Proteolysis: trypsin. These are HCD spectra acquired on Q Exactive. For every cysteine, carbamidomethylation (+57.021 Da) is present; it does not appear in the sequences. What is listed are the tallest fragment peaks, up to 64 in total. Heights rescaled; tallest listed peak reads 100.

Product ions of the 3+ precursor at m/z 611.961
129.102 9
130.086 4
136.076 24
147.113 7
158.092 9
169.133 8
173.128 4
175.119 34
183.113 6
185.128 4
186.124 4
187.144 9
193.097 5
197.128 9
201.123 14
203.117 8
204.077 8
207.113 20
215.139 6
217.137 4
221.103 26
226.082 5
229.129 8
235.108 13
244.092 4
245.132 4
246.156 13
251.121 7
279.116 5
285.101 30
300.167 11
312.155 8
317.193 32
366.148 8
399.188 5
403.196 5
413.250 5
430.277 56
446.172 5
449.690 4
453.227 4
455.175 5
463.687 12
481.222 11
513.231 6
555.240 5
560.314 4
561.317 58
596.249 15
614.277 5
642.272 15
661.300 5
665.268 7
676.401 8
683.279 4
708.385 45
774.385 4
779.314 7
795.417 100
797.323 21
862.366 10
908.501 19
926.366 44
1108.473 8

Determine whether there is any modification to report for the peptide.
Yes, the peptide carries oxidation on M1.

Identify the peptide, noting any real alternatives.
M[Oxidation]HPVDSNELSFMLAAR
Estimated confidence: high, 98%

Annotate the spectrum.
y1-NH3+ (158.092), int. PV-CO (169.133), int. LS-CO (173.128), y1+ (175.119), int. LS-H2O (183.113), int. LA (185.128), int. PV (197.128), int. LS (201.123), int. SF-CO (207.113), int. ML-CO (217.137), b2-CH4SO+ (221.103), int. NE-H2O (226.082), y2-NH3+ (229.129), int. SF (235.108), int. NE (244.092), int. ML (245.132), y2+ (246.156), int. FM-CO (251.121), int. FM (279.116), b2+ (285.101), y3-NH3+ (300.167), int. PVD (312.155), y3+ (317.193), int. SFM (366.148), int. PVDS (399.188), y4-NH3+ (413.250), y4+ (430.277), a4+ (453.227), b8-NH3++ (455.175), b8++ (463.687), b4+ (481.222), int. PVDSN (513.231), y5+ (561.317), b5+ (596.249), int. PVDSNE (642.272), b6-H2O+ (665.268), b6+ (683.279), y6+ (708.385), b7-H2O+ (779.314), y7+ (795.417), b7+ (797.323), b8-CH4SO+ (862.366), y8+ (908.501), b8+ (926.366), b10-H2O+ (1108.473)

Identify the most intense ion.
At m/z 795.417: y7+, corresponding to the last 7 residues (SFMLAAR), charge 1+.

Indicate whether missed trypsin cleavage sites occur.
No missed cleavages.